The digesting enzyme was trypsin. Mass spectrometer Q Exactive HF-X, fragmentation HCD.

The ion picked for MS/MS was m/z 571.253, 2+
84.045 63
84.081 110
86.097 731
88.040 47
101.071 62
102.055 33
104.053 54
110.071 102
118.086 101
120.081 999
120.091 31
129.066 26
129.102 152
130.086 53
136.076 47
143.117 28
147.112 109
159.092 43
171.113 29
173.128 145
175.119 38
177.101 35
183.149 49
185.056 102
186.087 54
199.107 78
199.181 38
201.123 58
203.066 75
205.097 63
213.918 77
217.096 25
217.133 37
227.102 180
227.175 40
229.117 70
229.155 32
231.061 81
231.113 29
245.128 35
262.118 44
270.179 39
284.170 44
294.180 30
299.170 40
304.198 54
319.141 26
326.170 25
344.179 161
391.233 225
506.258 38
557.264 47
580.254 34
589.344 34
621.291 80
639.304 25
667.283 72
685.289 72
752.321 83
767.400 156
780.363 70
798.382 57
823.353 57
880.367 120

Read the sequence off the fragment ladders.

With a charge of 2+, the precursor at m/z 571.253 amounts to 1140.491 Da as a neutral molecule.

y ions in order from the C-terminus, measured from water plus a proton (19.018):
y1 147.112: +128.094 = K
y2 294.180: +147.068 = F
y3 391.233: +97.053 = P
y4 506.258: +115.025 = D
y5 621.291: +115.033 = D
y6 752.321: +131.030 = M
y7 823.353: +71.032 = A
Intact peptide (MH+) less the final y ion: 318.15 = a gap that this step does not resolve

b ladder, starting at 1.007 for a proton, read from the N-terminus:
b(n) 262.118: +261.111 = possibly F + N (order not shown)
b(n) 319.141: +57.023 = G

So far the sequence reads [261.111 Da]GAMDDPFK, with masses in place of the unread parts.

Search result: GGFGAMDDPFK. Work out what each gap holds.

261.111 Da is GGF, whose residues add up to 261.111.
Calculated mass 1140.491 Da; observed 1140.491 Da.

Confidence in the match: confident
Marked peaks:
147.11	y1
294.18	y2
391.23	y3
506.26	y4
621.29	y5
752.32	y6
823.35	y7
262.12	b3
319.14	b4
129.10	y1-18
130.09	y1-17
84.08	imm(K-17)
88.04	imm(D)
104.05	imm(M)
120.08	imm(F)